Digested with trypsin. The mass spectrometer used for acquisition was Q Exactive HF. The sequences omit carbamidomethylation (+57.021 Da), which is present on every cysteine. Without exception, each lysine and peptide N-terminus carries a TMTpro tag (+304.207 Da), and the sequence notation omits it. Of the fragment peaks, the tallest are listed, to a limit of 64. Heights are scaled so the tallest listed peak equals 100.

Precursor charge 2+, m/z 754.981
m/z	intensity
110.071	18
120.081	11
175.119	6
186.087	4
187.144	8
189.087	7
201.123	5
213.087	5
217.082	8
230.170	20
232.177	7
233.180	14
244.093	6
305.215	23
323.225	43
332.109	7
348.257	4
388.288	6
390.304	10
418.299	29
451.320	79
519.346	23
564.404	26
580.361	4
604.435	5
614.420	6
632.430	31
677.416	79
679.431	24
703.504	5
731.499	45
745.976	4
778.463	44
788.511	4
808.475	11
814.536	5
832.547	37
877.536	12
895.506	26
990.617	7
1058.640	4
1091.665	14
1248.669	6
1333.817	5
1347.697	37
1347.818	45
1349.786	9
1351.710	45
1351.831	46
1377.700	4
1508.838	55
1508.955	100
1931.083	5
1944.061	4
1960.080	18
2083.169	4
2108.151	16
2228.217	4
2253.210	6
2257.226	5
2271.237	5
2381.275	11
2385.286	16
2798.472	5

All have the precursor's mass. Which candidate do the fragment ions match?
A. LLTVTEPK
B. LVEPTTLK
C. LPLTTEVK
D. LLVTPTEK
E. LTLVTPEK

Candidate E, LTLVTPEK. In terms of matched b and y ions, the counts are 10 for A, 5 for B, 5 for C, 7 for D and 13 for E.

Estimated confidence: 99%
Interpreted peaks: intact tag = 305.215 | a1 = 390.304 | b1 = 418.299 | y1 = 451.320 | b2 = 519.346 | y2 = 580.361 | a3 = 604.435 | b3-H2O = 614.420 | b3 = 632.430 | y3 = 677.416 | a4 = 703.504 | b4 = 731.499 | prec-H2O++ = 745.976 | y4 = 778.463 | b5-H2O = 814.536 | b5 = 832.547 | y5 = 877.536 | y6 = 990.617 | b7 = 1058.640 | y7 = 1091.665 | prec = 1508.955